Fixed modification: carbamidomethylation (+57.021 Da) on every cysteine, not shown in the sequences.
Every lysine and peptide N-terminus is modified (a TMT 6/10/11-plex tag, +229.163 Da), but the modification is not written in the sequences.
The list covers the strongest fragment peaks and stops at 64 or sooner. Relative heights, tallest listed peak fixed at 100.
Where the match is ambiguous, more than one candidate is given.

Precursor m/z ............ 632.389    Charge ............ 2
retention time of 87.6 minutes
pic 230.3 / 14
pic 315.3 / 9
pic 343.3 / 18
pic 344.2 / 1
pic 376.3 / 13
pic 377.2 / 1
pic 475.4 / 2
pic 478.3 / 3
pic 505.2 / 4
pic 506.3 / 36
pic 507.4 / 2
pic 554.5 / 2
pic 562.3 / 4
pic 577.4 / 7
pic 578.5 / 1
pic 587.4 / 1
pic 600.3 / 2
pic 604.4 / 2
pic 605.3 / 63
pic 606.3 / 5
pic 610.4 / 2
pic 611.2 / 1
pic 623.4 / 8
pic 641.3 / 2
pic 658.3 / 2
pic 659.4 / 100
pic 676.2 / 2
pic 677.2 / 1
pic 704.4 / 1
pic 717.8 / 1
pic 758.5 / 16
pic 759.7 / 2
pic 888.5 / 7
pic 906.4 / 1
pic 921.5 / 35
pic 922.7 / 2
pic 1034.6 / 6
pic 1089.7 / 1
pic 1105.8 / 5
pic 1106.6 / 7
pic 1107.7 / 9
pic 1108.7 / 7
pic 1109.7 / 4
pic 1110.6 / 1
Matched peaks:
| m/z | ion |
|---|---|
| 376.3 | y1 +K |
| 505.2 | y2 +E |
| 562.3 | y3 +G |
| 659.4 | y4 +P |
| 758.5 | y5 +V |
| 921.5 | y6 +Y |
| 343.3 | b1 +I |
| 506.3 | b2 +Y |
| 605.3 | b3 +V |
| 888.5 | b6 +PGE |
| 315.3 | a1 |
| 478.3 | a2 |
| 577.4 | a3 |
| 623.4 | parent-H2O^2 |
| 377.2 | y1 isotope |
| 507.4 | b2 isotope |
| 606.3 | b3 isotope |
| 759.7 | y5 isotope |
| 922.7 | y6 isotope |
Call: IYVPGEK - almost certain
Elemental formula: C54[13C]8H100N10[15N]2O15 | Explained intensity: 81% | Backbone bonds with an ion: 6 of 6 | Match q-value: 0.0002 | Protein match: Malate dehydrogenase (PAPYR_213, A0ABQ8UWY7) | Residues: 1028-1034 | Organism: Paratrimastix pyriformis

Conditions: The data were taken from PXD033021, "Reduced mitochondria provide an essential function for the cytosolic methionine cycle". Organism(s): Paratrimastix pyriformis. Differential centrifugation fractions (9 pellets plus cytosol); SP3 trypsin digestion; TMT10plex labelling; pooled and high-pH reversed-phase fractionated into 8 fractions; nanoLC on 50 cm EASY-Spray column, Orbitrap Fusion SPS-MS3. Experimental condition: material: cells; tmt channels: differential centrifugation subcellular fractions (LOPIT). The proteins were cleaved with trypsin. Note that the data were acquired on Orbitrap Fusion with CID fragmentation. Fragment tolerance: 0.5 m/z.